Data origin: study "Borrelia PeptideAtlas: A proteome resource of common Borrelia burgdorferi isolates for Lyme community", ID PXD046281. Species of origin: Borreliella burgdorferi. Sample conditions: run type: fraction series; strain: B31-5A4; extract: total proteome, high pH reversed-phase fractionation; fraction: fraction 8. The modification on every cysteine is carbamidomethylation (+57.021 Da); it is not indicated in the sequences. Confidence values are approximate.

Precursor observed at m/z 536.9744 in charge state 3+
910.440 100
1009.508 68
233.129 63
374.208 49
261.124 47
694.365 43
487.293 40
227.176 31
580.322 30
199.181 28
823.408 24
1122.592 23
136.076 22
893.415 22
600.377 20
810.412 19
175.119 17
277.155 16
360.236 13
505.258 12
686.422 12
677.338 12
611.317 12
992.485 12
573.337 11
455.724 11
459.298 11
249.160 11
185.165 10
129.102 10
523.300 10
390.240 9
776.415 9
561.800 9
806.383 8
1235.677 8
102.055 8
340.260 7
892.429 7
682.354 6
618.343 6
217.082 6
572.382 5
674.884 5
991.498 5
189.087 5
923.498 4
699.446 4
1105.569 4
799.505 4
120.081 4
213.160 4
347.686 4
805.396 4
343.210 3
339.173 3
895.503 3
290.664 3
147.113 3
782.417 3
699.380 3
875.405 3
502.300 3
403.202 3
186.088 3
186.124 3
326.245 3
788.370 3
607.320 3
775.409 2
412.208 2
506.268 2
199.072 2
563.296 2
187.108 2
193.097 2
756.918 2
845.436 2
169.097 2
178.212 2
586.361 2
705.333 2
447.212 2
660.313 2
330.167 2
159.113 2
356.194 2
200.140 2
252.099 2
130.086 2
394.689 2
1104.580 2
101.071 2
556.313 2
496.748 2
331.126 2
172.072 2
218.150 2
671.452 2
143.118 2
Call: (ac)-AIFLDT(ph)LLIIKNL (prob. 90%)
Mods: acetylation on the N-terminus and phosphorylation on T6
Chemical formula: C74H126N15O22P
Calculated mass: 1607.8939 Da
Matched intensity: 23%
Bonds covered: 5 of 12
Measured neutral mass: 1607.901 Da
Order not shown by the fragments: A1-F3, D5-L8, K11-L13
Matched peaks:
1009.508,b8
374.208,b3
487.293,b4
1122.592,b9
459.298,a4
561.800,y9^2
1235.677,b10
340.260,LLI internal
618.343,y10^2
991.498,b8-H2O
699.446,y12-H3PO4^2
1105.569,y9-NH3
120.081,immonium F
356.194,b3-H2O
1104.580,b9-H2O